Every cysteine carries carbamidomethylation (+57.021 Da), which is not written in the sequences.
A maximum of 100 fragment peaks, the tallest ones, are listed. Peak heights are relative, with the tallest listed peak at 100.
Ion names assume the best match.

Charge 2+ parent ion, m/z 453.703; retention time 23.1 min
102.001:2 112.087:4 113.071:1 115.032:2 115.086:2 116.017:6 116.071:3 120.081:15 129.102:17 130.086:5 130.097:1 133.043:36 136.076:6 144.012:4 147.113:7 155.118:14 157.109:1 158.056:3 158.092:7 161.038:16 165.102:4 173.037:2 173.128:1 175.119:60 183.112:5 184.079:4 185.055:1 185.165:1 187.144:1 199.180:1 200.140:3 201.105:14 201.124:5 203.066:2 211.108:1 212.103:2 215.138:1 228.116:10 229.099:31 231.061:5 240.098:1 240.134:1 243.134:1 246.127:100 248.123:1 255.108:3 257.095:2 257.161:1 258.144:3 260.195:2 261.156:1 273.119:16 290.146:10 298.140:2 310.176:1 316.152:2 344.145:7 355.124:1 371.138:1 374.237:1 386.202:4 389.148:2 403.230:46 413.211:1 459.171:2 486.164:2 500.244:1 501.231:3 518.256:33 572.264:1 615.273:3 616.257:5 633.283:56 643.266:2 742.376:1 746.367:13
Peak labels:
246.127 → a2
175.119 → y1
633.283 → y5
403.230 → y3
133.043 → a1
518.256 → y4
273.119 → y2-NH3
746.367 → y6
290.146 → y2
344.145 → internal LDD
158.092 → y1-NH3
231.061 → internal DD
616.257 → y5-NH3
386.202 → y3-NH3
112.087 → imm. R-NH3
615.273 → y5-H2O
501.231 → y4-NH3
389.148 → b3
203.066 → internal DD-CO
486.164 → b4-H2O
459.171 → internal DDID
371.138 → b3-H2O
500.244 → y4-H2O
157.109 → y1-H2O
Candidate peptides:
  CLDDIDR	near certain, 99%
PTMs: only the fixed ones
Monoisotopic mass: 905.3913 Da
Explained intensity: 65%
Cleavages seen: 6 of 6
Observed mass: 905.391 Da
Residues whose order the peaks leave open: none

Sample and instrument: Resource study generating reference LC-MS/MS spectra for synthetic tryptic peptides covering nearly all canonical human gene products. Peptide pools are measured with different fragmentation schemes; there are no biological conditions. Sample conditions: run type: standard. For these spectra the fragmentation method was HCD. Source: synthetic peptides.